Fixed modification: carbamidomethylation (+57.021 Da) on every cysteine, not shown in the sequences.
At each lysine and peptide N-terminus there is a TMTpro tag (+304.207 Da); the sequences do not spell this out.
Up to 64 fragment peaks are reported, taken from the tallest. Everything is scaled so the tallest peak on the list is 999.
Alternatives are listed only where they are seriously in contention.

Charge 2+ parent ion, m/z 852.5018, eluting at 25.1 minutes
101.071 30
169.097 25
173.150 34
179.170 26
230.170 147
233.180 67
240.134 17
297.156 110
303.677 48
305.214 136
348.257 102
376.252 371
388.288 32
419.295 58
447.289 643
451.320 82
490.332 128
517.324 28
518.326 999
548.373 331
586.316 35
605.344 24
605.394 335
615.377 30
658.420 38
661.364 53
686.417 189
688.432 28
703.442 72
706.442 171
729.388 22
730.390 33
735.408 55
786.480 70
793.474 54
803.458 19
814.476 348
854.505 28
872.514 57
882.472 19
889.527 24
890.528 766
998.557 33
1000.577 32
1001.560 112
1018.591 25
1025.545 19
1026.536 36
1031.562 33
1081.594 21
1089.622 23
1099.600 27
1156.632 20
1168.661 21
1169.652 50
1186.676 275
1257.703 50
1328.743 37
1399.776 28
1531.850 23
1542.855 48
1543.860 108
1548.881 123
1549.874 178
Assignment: AAAPAQPSTGPK
How sure: secure
Monoisotopic mass: 1702.9863 Da
Mass error: +1.6 ppm
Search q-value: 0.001
Organism: Homo sapiens
Observed mass: 1702.989 Da
Order not fixed by the main ion series: none
Assignments: Q immonium (101.071), int AP (169.097), int AAP (240.134), int PAQ (297.156), intact tag (305.214), a(1) (348.257), b(1) (376.252), a(2) (419.295), b(2) (447.289), y(1) (451.320), a(3) (490.332), b(3) (518.326), y(2) (548.373), y(3) (605.394), b(4) (615.377), a(5) (658.420), b(5) (686.417), y(4)-H2O (688.432), y(4) (706.442), a(6) (786.480), y(5) (793.474), b(6) (814.476), y(6)-H2O (872.514), y(6) (890.528), b(8) (998.557), y(7)-H2O (1000.577), y(7)-NH3 (1001.560), y(7) (1018.591), b(9)-H2O (1081.594), y(8) (1089.622), b(9) (1099.600), b(10) (1156.632), y(9)-H2O (1168.661), y(9)-NH3 (1169.652), y(9) (1186.676), y(10) (1257.703), y(11) (1328.743)

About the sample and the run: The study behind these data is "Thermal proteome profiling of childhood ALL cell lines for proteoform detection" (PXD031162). The sample analysed here came from Homo sapiens. The protease used was trypsin. Mass spectrometer Q Exactive HF, fragmentation HCD.